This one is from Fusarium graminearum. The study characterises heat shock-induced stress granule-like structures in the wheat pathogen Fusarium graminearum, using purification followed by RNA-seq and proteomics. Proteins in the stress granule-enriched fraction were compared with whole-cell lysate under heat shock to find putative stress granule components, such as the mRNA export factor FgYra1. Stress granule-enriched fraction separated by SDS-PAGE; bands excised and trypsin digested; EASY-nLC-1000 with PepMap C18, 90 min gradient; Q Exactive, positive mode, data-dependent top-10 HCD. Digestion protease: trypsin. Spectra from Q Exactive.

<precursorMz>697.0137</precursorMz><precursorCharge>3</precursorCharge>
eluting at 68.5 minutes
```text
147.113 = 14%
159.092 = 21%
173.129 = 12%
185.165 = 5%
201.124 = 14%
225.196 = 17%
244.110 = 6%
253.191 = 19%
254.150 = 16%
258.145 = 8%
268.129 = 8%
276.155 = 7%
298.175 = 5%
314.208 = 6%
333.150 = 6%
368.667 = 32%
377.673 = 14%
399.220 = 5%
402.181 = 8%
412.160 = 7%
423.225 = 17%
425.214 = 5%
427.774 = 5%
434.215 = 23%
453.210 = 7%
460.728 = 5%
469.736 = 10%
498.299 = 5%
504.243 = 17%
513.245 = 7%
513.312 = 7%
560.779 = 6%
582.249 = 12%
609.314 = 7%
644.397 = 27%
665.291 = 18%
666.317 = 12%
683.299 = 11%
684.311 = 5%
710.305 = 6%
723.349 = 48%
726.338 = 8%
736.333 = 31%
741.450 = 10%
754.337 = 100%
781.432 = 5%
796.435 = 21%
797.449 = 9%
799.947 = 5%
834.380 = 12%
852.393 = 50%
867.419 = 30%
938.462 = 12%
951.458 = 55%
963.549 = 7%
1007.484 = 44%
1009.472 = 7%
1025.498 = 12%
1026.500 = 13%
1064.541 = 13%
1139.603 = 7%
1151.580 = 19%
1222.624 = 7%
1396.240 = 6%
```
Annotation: 147.113 y1+, 276.155 y2+, 423.225 y3+, 609.314 y4+, 666.317 y5+, 723.349 y6+, 852.393 y7+, 951.458 y8+, 1064.541 y9+, 1151.580 y10+, 1222.624 y11+, 453.210 b4+, 582.249 b5+, 683.299 b6+, 754.337 b7+, 377.673 b7++, 867.419 b8+, 434.215 b8++, 938.462 b9+, 469.736 b9++, 1025.498 b10+, 513.245 b10++, 258.145 y2-H2O+, 834.380 y7-H2O+, 665.291 b6-H2O+, 333.150 b6-H2O++, 736.333 b7-H2O+, 368.667 b7-H2O++, 425.214 b8-H2O++, 460.728 b9-H2O++, 1007.484 b10-H2O+, 504.243 b10-H2O++, 560.779 b11-H2O++, 726.338 a7+, 173.129 int. SL-CO, 201.124 int. SL, 244.110 int. GW, 159.092 Imm-W, 1026.500 b10+ isotope
Putative IDs: {"HSEVETALASLVEGGWFEK": "very high, 99%"}
Mods: none
Calculated monoisotopic mass: 2088.0164 Da
Mass error: +1.4 ppm
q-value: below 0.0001
Protein: Non-structural maintenance of chromosomes element 1 homolog (FUG_LOCUS187925, A0A2H3FHX1)
Organism: Gibberella zeae
Measured neutral mass: 2088.019 Da
Order not fixed by the main ion series: H1-V4